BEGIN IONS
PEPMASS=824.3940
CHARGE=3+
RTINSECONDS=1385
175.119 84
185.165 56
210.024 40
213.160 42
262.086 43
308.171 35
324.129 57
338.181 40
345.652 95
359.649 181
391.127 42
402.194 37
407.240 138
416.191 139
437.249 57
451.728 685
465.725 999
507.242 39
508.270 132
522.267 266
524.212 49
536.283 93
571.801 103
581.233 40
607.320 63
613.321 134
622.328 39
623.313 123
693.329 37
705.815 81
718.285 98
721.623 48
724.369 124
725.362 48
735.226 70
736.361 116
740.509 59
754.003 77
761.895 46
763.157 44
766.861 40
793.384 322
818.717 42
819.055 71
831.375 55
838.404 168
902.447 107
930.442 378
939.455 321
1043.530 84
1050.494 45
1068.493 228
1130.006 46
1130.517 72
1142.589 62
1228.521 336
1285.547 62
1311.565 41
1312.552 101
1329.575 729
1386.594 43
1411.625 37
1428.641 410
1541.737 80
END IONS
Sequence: VLH[+57.0215]EAEGHIVTC[+57.0215]ETNTGEVYR (strong, 85%); or something else (very weak, 15%)
Elemental formula: C104H163N31O37S | Calculated monoisotopic mass: 2470.1547 Da | Mass error: +2.2 ppm | Explained intensity: 75% | Bond coverage: 17 of 20 | Organism: Homo sapiens | Observed mass: 2470.160 Da
Interpreted peaks:
ion	m/z
y1+	175.119
a2+	185.165
b2+	213.160
int. TC[+57.0215]	262.086
int. LH[+57.0215]	308.171
int. H[+57.0215]E	324.129
y2+	338.181
int. TC[+57.0215]E	391.127
b3+	407.240
y3+	437.249
b8++	465.725
b9++	522.267
int. H[+57.0215]EAE	524.212
b4+	536.283
b10++	571.801
b5+	607.320
b11-H2O++	613.321
b11++	622.328
y5+	623.313
b12-H2O++	693.329
y12-H2O++	705.815
b6+	736.361
b13++	766.861
b7+	793.384
precursor-NH3+++	818.717
precursor-NH3+++ M+1	819.055
y14-NH3++	831.375
y7+	838.404
a8+	902.447
b8+	930.442
y8+	939.455
b9+	1043.530
y9+	1068.493
y19++	1130.006
y19++ M+1	1130.517
b10+	1142.589
y10+	1228.521
y11-H2O+	1311.565
y11-NH3+	1312.552
y11+	1329.575
y12-NH3+	1411.625
y12+	1428.641
y13+	1541.737

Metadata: The sample comes from Homo sapiens. Recorded for this sample: strain: HEK293T; material: cells; treatment: paclitaxel (mitotic arrest); time: mitosis; medium: DMEM with 10% fetal bovine serum; extract: anti-FLAG immunoprecipitation, in-gel digest. Peptides were produced with trypsin as the protease. Instrument and fragmentation method: Q Exactive HF, HCD.